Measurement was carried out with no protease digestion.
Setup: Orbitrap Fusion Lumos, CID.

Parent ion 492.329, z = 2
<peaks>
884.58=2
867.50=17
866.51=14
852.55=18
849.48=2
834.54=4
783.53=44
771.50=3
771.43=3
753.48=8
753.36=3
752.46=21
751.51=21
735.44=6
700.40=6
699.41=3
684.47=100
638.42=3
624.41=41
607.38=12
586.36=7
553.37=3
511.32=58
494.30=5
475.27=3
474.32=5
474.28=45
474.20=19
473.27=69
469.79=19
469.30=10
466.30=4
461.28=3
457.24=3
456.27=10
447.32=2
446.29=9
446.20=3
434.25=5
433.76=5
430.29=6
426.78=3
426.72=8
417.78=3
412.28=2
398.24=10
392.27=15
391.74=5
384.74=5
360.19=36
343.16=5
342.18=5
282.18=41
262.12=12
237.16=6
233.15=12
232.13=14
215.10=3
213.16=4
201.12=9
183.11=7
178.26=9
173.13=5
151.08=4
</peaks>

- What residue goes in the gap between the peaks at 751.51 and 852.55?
  gap=101.04; residue=threonine (T); residue mass=101.05

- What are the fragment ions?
  233.15: y2, 684.47: y6, 783.53: y7, 392.27: y7(2+), 884.58: y8, 201.12: b2, 638.42: b6, 751.51: b7, 852.55: b8, 426.78: b8(2+), 183.11: b2-H2O, 282.18: b3-H2O, 834.54: b8-H2O, 417.78: b8-H2O(2+), 173.13: a2, 553.37: int PKIIT

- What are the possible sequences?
  VTVPKIITI (prob. 99%)
Probable second peptide in the scan: LVANIIQNV [z=2] - 213.16: b2, 232.13: y2, 360.19: y3, 398.24: b4, 473.27: y4, 511.32: b5, 586.36: y5, 624.41: b6, 700.40: y6, 771.43: y7, 866.51: b8